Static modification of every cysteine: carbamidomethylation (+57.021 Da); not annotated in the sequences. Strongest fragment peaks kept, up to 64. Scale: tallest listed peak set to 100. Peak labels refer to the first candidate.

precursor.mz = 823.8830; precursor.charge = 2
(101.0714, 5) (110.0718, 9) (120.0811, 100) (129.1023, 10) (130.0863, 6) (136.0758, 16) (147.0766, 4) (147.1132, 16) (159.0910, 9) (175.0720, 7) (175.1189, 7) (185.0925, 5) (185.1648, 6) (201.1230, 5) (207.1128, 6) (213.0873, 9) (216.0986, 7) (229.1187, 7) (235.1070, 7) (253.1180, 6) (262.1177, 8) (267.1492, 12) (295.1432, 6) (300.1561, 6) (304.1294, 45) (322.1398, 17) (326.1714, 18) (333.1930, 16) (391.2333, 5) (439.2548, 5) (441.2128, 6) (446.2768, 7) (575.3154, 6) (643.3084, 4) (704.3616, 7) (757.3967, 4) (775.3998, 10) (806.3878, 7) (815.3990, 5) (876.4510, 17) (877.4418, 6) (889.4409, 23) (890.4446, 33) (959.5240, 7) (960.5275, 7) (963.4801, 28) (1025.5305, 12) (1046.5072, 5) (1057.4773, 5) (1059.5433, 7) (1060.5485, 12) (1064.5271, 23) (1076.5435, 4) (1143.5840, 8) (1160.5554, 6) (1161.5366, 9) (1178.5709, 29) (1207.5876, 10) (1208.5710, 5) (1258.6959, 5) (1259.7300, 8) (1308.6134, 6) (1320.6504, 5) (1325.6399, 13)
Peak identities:
ion	m/z
y1	147.1132
y2	333.1930
y3	446.2768
y4	575.3154
y5	704.3616
y6	775.3998
y7	876.4510
y8	963.4801
y9	1064.5271
y10	1178.5709
y11	1325.6399
b2	175.0720
b3	322.1398
y1-H2O	129.1023
y1-NH3	130.0863
y6-H2O	757.3967
y10-H2O	1160.5554
y10-NH3	1161.5366
y11-NH3	1308.6134
b3-H2O	304.1294
a2	147.0766
int. SF-CO	207.1128
int. NT	216.0986
int. SF	235.1070
int. FN	262.1177
int. FF-CO	267.1492
int. FF	295.1432
immonium F	120.0811
immonium W	159.0910
Likeliest peptide: SSFFNTSTAEELWK
Confidence: 90%
Mods: none
Molecular formula: C75H107N17O25
Calculated monoisotopic mass: 1645.7624 Da
Error: -6.6 ppm
Matched intensity: 60%
Protein: Small ribosomal subunit protein uS5m (MRPS5, A0A8V0YYB2)
Organism: Gallus gallus
Measured neutral mass: 1645.751 Da
Specificity: one end was not made by the enzyme

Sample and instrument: Conditions of this sample: organism: Gallus gallus; fraction: high-pH fraction 7. The proteins underwent trypsin digestion. Setup: Q Exactive, HCD.